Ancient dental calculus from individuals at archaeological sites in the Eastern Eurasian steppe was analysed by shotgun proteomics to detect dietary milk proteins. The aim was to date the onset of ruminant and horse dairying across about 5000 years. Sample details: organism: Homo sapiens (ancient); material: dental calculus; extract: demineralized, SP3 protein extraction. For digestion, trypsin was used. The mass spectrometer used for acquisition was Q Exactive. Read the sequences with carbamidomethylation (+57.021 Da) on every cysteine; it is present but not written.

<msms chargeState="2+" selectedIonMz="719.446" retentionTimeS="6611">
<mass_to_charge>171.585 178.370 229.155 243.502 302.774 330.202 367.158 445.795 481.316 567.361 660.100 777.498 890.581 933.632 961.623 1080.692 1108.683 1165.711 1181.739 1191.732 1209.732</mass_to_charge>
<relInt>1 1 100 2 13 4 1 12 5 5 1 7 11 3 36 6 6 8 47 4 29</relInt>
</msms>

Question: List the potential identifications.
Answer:
- LRSPIPLLAFTPL (prob. 0.99)

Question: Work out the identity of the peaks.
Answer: 229.155 y2; 330.202 y3; 445.795 b8++; 481.316 b9++; 567.361 b5; 777.498 b7; 890.581 b8; 961.623 b9; 1080.692 a10; 1108.683 b10; 1181.739 a11; 1191.732 b11-H2O; 1209.732 b11

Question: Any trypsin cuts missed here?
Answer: Missed sites: 1, after R2.

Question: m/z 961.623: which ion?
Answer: Ion: b9. m/z: 961.623. Corresponds to the first 9 residues (LRSPIPLLA), charge 1+.

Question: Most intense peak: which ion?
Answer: The peak at m/z 229.155 belongs to y2, i.e. the last 2 residues (PL), charge 1+.